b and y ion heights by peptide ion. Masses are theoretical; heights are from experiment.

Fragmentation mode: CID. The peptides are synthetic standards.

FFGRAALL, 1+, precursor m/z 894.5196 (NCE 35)
352.166	120	b3
508.267	320	b4
543.361	330	y5
579.304	549	b5
600.383	360	y6
650.341	599	b6
747.451	90	y7
763.425	999	b7

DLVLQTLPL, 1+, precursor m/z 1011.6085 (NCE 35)
328.187	20	b3
441.271	30	b4
443.286	20	y4
569.329	20	b5
571.345	90	y5
670.377	80	b6
684.429	30	y6
783.497	999	y7
880.514	120	b8

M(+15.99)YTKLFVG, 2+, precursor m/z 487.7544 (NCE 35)
175.108	60	y2
311.106	130	b2
322.176	20	y3
400.704	120	b6++
412.154	30	b3
414.237	50	y7++
435.260	20	y4
450.238	999	b7++
540.249	10	b4
563.355	40	y5
653.333	40	b5
664.403	160	y6
800.401	330	b6
827.466	20	y7

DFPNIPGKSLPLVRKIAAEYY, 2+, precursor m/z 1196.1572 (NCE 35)
474.198	20	b4
587.282	60	b5
661.877	10	y11++
857.440	20	y7
888.530	40	b16++
903.020	290	y16++
924.049	50	b17++
956.484	30	b9
959.567	110	b18++
1013.541	60	y8
1016.583	20	y18++
1024.089	140	b19++
1065.109	400	y19++
1069.568	20	b10
1105.620	140	b20++
1112.610	20	y9
1138.644	999	y20++
1322.747	160	y11
1378.773	10	b13
1435.831	50	y12
1522.863	110	y13
1650.958	20	y14
1707.979	20	y15
1805.032	380	y16

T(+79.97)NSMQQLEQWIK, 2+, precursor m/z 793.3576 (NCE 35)
260.197	130	y2
296.064	100	b2
383.096	110	b3
446.276	529	y3
514.137	80	b4
536.793	100	y8++
574.335	939	y4
602.313	260	y9++
642.195	400	b5
702.851	280	y11++
703.377	999	y5
770.254	949	b6
816.461	659	y6
883.338	190	b7
944.520	559	y7
1012.381	60	b8
1072.579	310	y8
1140.439	150	b9
1203.619	130	y9
1290.651	280	y10
1326.518	260	b10
1404.694	10	y11
1439.603	230	b11

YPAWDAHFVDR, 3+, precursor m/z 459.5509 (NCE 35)
175.119	174	y1
261.123	128	b2
268.645	23	y4++
290.146	12	y2
332.160	35	b3
337.174	46	y5++
372.693	825	y6++
389.214	81	y3
421.185	128	b7++
430.206	81	y7++
494.719	46	b8++
518.240	12	b4
523.246	198	y8++
536.283	186	y4
544.253	35	b9++
558.765	999	y9++
601.767	314	b10++
607.291	790	y10++
633.267	279	b5
673.342	23	y5
704.304	267	b6
744.379	23	y6
841.363	23	b7
859.406	12	y7